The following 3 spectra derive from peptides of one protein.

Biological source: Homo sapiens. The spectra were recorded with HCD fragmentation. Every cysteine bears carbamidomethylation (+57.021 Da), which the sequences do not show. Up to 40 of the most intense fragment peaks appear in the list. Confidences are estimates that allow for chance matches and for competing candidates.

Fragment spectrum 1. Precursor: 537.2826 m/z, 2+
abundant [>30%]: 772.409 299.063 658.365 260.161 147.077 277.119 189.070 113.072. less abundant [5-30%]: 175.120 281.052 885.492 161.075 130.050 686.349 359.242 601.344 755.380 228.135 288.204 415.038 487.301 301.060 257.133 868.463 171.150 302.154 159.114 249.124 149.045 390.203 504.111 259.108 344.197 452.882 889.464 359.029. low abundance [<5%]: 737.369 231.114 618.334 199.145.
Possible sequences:
* GMINGNQAIR (confidence 0.99)
Peak assignments:
a2	161.08
y1	175.12
b2	189.07
IN internal	228.14
y2	288.20
b3	302.15
y3	359.24
y4	487.30
y5	601.34
y6	658.37
y7-NH3	755.38
y7	772.41
y8-NH3	868.46
y8	885.49

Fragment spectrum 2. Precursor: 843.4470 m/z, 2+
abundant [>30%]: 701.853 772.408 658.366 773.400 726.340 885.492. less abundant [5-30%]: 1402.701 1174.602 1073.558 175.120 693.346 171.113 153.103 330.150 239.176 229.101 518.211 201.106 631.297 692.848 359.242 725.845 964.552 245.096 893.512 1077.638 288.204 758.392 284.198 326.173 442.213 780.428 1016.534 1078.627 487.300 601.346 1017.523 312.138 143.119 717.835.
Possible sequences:
* VAIPMTGMINGNQAIR (confidence 0.99)
Peak assignments:
a2	143.12
b2-H2O	153.10
b2	171.11
y1	175.12
PM-CO internal	201.11
PM internal	229.10
b3	284.20
y2	288.20
PMT-H2O internal	312.14
PMT internal	330.15
y3	359.24
y4	487.30
PMTGM internal	518.21
y5	601.35
PMTGMI internal	631.30
y6	658.37
y13-H2O++	692.85
y13-NH3++	693.35
y13++	701.85
y14++	758.39
y7	772.41
y8	885.49
y9	1016.53
y10	1073.56
y11	1174.60
y13	1402.70

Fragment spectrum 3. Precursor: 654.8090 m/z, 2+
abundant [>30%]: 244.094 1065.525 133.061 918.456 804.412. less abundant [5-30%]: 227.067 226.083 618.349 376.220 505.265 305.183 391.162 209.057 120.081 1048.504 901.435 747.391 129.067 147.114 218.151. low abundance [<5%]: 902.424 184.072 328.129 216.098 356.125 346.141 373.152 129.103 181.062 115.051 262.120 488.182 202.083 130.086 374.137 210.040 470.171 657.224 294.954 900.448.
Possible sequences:
* DQFNGELEASAK (confidence 0.99)
Peak assignments:
Imm-F	120.08
y1-H2O	129.10
y1-NH3	130.09
y1	147.11
a2	216.10
y2	218.15
b2-H2O	226.08
b2-NH3	227.07
b2	244.09
FN internal	262.12
y3	305.18
b3-H2O	373.15
b3-NH3	374.14
y4	376.22
b3	391.16
b4-NH3	488.18
y5	505.27
y6	618.35
y7	747.39
y8	804.41
y9-H2O	900.45
y9-NH3	901.44
y9	918.46
y10-NH3	1048.50
y10	1065.53

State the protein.
Bcl-2-like protein 15 (BCL2L15, Q5TBC7).

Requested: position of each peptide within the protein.
DQFNGELEASAK (62-73), VAIPMTGMINGNQAIR (134-149), GMINGNQAIR (140-149).

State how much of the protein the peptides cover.
28 of 163 amino acid residues (17%).